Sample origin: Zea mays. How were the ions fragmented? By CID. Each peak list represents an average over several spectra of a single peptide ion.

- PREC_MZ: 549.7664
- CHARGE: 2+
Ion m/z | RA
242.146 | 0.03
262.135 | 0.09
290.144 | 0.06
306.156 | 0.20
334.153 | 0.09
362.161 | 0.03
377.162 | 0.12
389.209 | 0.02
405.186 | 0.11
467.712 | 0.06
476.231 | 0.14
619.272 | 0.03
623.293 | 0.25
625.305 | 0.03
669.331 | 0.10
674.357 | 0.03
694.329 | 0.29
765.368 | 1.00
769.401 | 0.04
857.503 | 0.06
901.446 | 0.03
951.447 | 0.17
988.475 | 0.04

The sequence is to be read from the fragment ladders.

The 2+ precursor ion, m/z 549.7664, has neutral mass 1097.518 Da.

With water plus a proton (19.018) as the starting point, the y ladder from the C-terminus reads:
y2 262.135: +243.117 = tentatively D + K, or G + W, or R + S, order unknown
y3 377.162: +115.027 = D
y 694.329: +317.167 = residues left unassigned
y 765.368: +71.039 = A
y 951.447: +186.079 = W
What remains between the final y ion and the whole peptide (MH+)? 147.08 = F

b-ion series, N-terminus onward, starting at 1.007 (a proton):
b2 334.153: +333.146 = tentatively F + W, order unknown
b3 405.186: +71.033 = A
b4 476.231: +71.045 = A
b5 623.293: +147.062 = F

The complement of y 377.162 lies 99.08 from b 623.293: V

So far the sequence reads FWAAFVD{243.117}, with masses in place of the unread parts.

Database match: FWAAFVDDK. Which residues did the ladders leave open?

DK accounts for the 243.117 gap (calc. 243.122).
Total: 1097.518 Da calculated, 1097.518 Da from the precursor.

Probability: 0.99
Peaks accounted for:
262.135: y2
290.144: int AAF
306.156: a2
334.153: b2
362.161: int FVD
377.162: y3
389.209: int AAFV
405.186: b3
467.712: y8-NH3++
476.231: b4
623.293: b5
694.329: y6
765.368: y7
951.447: y8